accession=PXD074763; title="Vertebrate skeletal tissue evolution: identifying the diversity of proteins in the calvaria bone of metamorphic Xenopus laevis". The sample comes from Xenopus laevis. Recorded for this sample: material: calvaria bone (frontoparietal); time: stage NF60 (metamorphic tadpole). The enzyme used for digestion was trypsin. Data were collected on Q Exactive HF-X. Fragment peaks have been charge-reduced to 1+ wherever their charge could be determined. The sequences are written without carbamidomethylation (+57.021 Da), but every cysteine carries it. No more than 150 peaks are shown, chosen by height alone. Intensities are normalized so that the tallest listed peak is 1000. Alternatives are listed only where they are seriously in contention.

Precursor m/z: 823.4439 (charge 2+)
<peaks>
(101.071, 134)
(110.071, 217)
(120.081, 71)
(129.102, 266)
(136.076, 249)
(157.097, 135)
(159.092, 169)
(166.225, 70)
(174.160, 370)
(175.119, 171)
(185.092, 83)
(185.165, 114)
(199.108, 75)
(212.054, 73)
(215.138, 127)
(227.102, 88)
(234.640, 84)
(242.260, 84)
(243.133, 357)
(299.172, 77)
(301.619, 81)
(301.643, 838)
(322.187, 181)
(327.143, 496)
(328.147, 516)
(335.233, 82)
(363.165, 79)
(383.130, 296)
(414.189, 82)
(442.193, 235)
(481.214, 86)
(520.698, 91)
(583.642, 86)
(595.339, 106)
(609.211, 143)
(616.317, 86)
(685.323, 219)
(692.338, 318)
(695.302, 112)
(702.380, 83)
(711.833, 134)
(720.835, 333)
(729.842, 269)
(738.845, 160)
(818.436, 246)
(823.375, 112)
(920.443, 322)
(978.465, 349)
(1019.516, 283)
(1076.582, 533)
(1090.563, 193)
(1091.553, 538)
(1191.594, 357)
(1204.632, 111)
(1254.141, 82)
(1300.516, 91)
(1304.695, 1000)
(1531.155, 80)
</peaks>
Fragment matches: 175.119 y1 +R, 322.187 y2 +F, 692.338 y6, 920.443 y8 +EV, 1019.516 y9 +V, 1090.563 y10 +A, 1191.594 y11 +T, 1304.695 y12 +L, 702.380 y13++ +V, 243.133 b2 +EL, 215.138 a2, 120.081 Imm-F
Best candidate: ELVLTAVEVPASDFR - very strong
Modified residues: none
Chemical formula: C74H120N18O24
Monoisotopic mass: 1644.8723 Da
Error: +0.6 ppm
Explained intensity: 28%
Backbone bonds with an ion: 9 of 14
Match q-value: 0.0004
Protein: LOC494811 protein (LOC494811, Q63ZG5)
Protein positions: 212-226
Taxon: Xenopus laevis
Neutral mass: 1644.873 Da